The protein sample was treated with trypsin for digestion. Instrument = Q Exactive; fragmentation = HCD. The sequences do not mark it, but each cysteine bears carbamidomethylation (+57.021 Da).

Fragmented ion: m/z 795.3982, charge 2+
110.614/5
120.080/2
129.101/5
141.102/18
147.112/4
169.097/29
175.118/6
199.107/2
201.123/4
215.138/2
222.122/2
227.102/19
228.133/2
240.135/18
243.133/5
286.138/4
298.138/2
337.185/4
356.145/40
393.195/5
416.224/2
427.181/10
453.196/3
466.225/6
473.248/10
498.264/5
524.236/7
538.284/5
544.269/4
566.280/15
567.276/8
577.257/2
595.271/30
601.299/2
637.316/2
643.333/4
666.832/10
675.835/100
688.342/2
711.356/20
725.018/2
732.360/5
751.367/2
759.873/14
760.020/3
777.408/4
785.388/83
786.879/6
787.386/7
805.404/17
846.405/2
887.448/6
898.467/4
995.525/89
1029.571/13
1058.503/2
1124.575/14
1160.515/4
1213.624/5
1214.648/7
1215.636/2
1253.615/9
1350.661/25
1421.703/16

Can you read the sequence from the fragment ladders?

The uncharged mass of the precursor at m/z 795.3982 (2+) is 1588.782 Da.

y series | from C-terminus | start H2O + H+ (19.018):
y1 175.118: +156.100 = R
y? 416.224: +241.106 = residues not identified by this step
y? 473.248: +57.024 = G
y? 601.299: +128.051 = Q
y? 688.342: +87.043 = S
y? 785.388: +97.046 = P
y? 898.467: +113.079 = L/I
y? 995.525: +97.058 = P
y? 1124.575: +129.050 = E
y? 1253.615: +129.040 = E
y? 1350.661: +97.046 = P
y? 1421.703: +71.042 = A
From the end of the y ladder to the whole peptide (MH+): 168.09 = a gap that could be A + P

b series, reading in from the N-terminus, initial value a proton (1.007):
b2 169.097: +168.090 = a gap that could be A + P
b3 240.135: +71.038 = A
b4 337.185: +97.050 = P
b5 466.225: +129.040 = E
b6 595.271: +129.046 = E
b8 805.404: +210.133 = a gap that could be L/I + P

The steps fix {168.090}APEEPLPSQG{241.106}R, where a mass stands for residues that they leave open. L is written for L/I.

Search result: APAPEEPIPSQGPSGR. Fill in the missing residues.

AP accounts for the 168.090 gap (calc. 168.090).
PSG accounts for the 241.106 gap (calc. 241.106).
Its calculated mass is 1588.785 Da, and the precursor gives 1588.782.

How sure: 99%
What each peak is: 175.118 y1, 416.224 y4, 473.248 y5, 601.299 y6, 688.342 y7, 785.388 y8, 393.195 y8^2, 898.467 y9, 995.525 y10, 498.264 y10^2, 1124.575 y11, 1253.615 y12, 1350.661 y13, 675.835 y13^2, 1421.703 y14, 711.356 y14^2, 759.873 y15^2, 169.097 b2, 240.135 b3, 337.185 b4, 466.225 b5, 595.271 b6, 805.404 b8, 666.832 y13-H2O^2, 751.367 y15-NH3^2, 222.122 b3-H2O, 577.257 b6-H2O, 787.386 b8-H2O, 141.102 a2, 567.276 a6, 777.408 a8, 786.879 precursor-NH3^2, 199.107 int(PE-CO), 227.102 int(PE), 298.138 int(APE), 356.145 int(PEE), 427.181 int(APEE), 453.196 int(PEEP), 524.236 int(PAPEE), 566.280 int(PEEPI)